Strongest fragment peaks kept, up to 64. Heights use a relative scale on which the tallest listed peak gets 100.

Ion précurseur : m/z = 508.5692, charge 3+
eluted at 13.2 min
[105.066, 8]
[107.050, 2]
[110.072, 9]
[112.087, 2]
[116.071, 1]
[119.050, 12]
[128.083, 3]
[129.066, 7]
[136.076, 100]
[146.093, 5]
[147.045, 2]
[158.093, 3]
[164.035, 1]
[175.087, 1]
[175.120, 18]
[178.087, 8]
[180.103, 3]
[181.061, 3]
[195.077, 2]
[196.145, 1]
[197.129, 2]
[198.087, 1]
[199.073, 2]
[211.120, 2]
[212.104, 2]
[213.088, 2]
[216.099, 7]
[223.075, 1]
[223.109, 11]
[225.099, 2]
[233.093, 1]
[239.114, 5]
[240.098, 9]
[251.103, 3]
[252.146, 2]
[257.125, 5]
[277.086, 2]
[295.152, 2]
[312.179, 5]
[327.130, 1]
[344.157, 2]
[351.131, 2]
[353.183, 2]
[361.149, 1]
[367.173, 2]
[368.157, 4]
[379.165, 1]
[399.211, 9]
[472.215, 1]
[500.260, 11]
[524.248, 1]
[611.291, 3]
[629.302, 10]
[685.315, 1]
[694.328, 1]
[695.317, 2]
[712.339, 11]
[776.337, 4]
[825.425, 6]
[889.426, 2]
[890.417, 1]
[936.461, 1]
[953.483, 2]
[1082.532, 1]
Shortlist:
- YSQQQLM(ox)ETSHR 99%
Mods: oxidation on M7
Molecular formula: C62H98N20O23S
Calculated monoisotopic mass: 1522.6834 Da
Precursor mass error: +1.5 ppm
Explained intensity: 69%
Bonds covered: 9 of 11
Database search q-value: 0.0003
Order not shown by the fragments: Y1-S2
Matched peaks:
110.072: H immonium
112.087: R-NH3 immonium
136.076: Y immonium
158.093: y1-NH3
175.120: y1
198.087: internal-SQ-H2O
216.099: internal-SQ
223.109: a2
225.099: internal-SH
233.093: b2-H2O
251.103: b2
257.125: internal-QQ
277.086: internal-M(ox)E
295.152: y2-NH3
312.179: y2
344.157: internal-SQQ
361.149: b3-H2O
379.165: b3
399.211: y3
472.215: internal-SQQQ
500.260: y4
611.291: y5-H2O
629.302: y5
712.339: y6-CH4SO
776.337: y6
825.425: y7-CH4SO
889.426: y7
953.483: y8-CH4SO

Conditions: The peptides result from digestion with trypsin. MS2 fragmentation method: HCD.